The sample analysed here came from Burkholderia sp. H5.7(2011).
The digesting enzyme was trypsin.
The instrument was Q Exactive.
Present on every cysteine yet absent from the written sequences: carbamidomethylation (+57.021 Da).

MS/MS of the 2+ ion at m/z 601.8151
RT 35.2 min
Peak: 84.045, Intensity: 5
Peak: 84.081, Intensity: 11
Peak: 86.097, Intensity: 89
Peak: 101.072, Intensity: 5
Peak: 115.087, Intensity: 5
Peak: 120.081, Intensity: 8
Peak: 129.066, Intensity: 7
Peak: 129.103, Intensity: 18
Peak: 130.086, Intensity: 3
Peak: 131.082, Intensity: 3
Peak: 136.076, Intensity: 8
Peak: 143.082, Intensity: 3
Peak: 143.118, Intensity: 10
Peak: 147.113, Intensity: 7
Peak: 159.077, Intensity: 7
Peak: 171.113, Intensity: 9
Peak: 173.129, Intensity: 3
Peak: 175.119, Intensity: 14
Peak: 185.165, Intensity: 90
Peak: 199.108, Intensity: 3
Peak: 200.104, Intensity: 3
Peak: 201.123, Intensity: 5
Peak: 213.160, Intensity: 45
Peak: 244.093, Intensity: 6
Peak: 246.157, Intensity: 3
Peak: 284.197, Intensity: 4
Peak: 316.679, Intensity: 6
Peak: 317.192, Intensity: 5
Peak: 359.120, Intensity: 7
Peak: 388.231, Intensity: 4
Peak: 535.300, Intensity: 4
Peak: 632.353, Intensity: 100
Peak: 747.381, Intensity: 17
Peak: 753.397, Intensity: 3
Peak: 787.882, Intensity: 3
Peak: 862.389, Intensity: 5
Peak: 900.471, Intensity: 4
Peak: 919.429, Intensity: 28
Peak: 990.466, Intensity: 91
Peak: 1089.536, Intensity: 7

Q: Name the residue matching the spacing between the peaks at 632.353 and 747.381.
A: The peaks are 115.028 apart, matching aspartate (D) with residue mass 115.027.

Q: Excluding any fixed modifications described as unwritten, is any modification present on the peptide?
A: The answer is no.

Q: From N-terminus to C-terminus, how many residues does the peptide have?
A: Peptide length = 12 residues.

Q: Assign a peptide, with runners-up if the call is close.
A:
* IVAGDDPFAAAR	99%

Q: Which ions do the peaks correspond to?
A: y6 (632.35) | y10 (990.47) | a2 (185.17) | L/I immonium (86.10) | b2 (213.16) | y9 (919.43) | y7 (747.38) | y1 (175.12) | int(VA-CO) (143.12) | int(VA) (171.11) | F immonium (120.08) | int(AGDD) (359.12) | y11 (1089.54) | int(AG) (129.07) | int(AGD) (244.09) | y6++ (316.68) | int(AA-CO) (115.09) | int(AG-CO) (101.07) | y3 (317.19) | b3 (284.20) | y4 (388.23) | y5 (535.30) | int(AA) (143.08) | y2 (246.16)